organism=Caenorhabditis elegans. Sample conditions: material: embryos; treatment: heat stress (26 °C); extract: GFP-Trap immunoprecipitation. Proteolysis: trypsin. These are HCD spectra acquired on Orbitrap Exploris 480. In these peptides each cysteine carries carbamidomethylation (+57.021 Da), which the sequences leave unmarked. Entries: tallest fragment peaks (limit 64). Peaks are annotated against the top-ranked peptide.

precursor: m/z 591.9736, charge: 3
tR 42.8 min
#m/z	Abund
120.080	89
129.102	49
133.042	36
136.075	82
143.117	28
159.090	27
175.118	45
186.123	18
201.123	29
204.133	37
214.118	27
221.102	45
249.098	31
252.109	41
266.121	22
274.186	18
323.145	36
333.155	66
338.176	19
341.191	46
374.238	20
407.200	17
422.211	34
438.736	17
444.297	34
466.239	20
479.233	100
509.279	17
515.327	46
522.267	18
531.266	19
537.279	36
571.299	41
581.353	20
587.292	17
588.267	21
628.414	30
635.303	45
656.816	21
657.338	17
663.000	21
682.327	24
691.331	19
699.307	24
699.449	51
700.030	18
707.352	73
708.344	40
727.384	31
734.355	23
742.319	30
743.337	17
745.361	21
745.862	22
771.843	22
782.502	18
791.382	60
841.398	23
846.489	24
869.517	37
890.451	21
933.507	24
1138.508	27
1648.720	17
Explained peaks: 175.118 (y1) | 274.186 (y2) | 515.327 (y4) | 628.414 (y5) | 699.449 (y6) | 846.489 (y7) | 933.507 (y8) | 266.121 (b3) | 742.319 (b7) | 841.398 (b8) | 869.517 (y8-CH4SO) | 791.382 (b15-H2O^2+) | 120.080 (Imm-F)
ID: GAHQFSNVSM(ox)ALQLVR (prob. 99%)
Mods: oxidation on M10; Formula: C76H124N24O23S; Calculated mass: 1772.8992 Da; Bond coverage: 9 of 15; Species: Caenorhabditis elegans; Residues the ladder does not order: G1-H3, Q4-N7, Q13-L14